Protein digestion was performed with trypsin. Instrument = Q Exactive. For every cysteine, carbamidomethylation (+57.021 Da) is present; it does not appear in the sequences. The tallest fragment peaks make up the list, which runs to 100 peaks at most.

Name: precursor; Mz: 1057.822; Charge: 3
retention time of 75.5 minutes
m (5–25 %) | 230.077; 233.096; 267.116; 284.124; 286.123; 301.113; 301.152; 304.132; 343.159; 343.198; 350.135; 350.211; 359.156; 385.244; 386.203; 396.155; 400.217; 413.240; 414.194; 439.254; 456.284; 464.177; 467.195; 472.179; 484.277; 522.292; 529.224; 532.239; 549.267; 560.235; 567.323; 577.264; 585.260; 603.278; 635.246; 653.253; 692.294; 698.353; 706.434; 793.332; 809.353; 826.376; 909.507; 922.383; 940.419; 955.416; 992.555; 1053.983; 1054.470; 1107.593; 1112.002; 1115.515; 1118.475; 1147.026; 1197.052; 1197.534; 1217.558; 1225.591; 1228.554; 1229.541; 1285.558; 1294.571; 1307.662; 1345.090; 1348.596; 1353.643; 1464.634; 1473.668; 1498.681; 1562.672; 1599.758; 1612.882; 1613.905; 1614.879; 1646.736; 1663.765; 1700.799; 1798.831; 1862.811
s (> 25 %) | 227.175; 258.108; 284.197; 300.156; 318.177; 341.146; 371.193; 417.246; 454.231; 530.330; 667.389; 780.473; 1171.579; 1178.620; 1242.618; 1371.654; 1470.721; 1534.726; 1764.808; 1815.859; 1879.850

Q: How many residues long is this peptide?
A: The peptide has 28 residues.

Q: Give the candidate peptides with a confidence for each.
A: ILGEATMYADNIDTEYEADM(ox)ELHLVNGK
Assignment confidence: 99%

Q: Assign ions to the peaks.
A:
- 318.177: y3
- 667.389: y6
- 227.175: b2
- 417.246: y4
- 530.330: y5
- 258.108: int GEA
- 1534.726: y13
- 1242.618: y11
- 371.193: int LGEA
- 1879.850: y16
- 1371.654: y12
- 284.197: b3
- 300.156: int LGE
- 1470.721: y13-64
- 1178.620: y11-64
- 1171.579: y10
- 780.473: y7
- 1764.808: y15
- 1307.662: y12-64
- 301.152: y3-17
- 301.113: int ADN
- 359.156: int GEAT
- 1663.765: y14
- 992.555: y9-64
- 413.240: b4
- 286.123: int ATM-18
- 233.096: int TM
- 1147.026: y20^2
- 350.135: int YAD
- 456.284: a5
- 385.244: a4
- 230.077: int DN
- 698.353: b7-18
- 1862.811: y16-17
- 1228.554: y21^2
- 940.419: y16^2
- 464.177: int YADN
- 1599.758: y14-64
- 1225.591: y11-17
- 484.277: b5
- 400.217: y4-17
- 1353.643: y12-18
- 1285.558: y22-17^2
- 467.195: int ATMY
- 1464.634: y26-17^2
- 343.159: int DNI
- 1053.983: y18^2
- 304.132: int ATM
- 1646.736: y14-17